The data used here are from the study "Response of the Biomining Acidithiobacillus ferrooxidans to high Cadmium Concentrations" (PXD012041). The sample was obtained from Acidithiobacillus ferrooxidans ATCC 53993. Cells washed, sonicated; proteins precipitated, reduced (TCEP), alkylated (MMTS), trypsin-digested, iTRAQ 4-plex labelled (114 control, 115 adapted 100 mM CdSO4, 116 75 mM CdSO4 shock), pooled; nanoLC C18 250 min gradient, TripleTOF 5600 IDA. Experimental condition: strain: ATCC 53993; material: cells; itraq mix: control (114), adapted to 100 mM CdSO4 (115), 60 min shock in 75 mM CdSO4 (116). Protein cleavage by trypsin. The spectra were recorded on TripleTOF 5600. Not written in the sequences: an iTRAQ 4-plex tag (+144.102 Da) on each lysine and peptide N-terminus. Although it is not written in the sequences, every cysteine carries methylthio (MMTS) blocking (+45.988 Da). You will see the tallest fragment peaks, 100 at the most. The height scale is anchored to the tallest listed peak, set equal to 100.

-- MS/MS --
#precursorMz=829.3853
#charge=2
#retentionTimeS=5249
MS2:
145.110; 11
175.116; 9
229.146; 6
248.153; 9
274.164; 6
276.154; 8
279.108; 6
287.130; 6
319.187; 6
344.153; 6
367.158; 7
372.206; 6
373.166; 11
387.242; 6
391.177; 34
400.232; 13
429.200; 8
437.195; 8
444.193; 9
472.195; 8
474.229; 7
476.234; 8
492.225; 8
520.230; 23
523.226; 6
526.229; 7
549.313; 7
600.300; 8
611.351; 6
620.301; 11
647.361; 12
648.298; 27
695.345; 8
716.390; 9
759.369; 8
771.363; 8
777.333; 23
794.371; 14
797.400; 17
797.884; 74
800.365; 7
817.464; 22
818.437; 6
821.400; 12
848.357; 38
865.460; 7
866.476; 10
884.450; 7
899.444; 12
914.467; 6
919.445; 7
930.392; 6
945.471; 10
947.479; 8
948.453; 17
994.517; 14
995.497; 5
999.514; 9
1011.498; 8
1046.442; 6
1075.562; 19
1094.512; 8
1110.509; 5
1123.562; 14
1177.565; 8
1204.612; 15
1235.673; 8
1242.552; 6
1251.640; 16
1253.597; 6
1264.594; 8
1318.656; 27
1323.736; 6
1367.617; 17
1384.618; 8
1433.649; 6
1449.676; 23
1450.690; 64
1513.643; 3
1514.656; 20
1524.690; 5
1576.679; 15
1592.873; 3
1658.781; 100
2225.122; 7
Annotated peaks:
ion	m/z
tag ion	145.110
y1	175.116
a1	248.153
b1	276.154
y2-NH3	287.130
b2-H2O	373.166
b2	391.177
y3-NH3	400.232
a3	492.225
b3	520.230
y5-CH4SO	647.361
b4	648.298
b5	777.333
parent-CH4SO++	797.400
y7-CH4SO	817.464
b6	848.357
b7-NH3	930.392
b8	1094.512
Matches:
  MDEQEAVFM(+15.99)IER [near certain]
Modified residues: oxidation on M9 | Formula: C67[13C]3H112N17[15N]O24S2 | Theoretical neutral mass: 1656.7609 Da | Bond coverage: 8 of 11 | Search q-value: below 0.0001 | Taxon: Acidithiobacillus ferrooxidans | Order taken from the database: V7-F8, M9-E11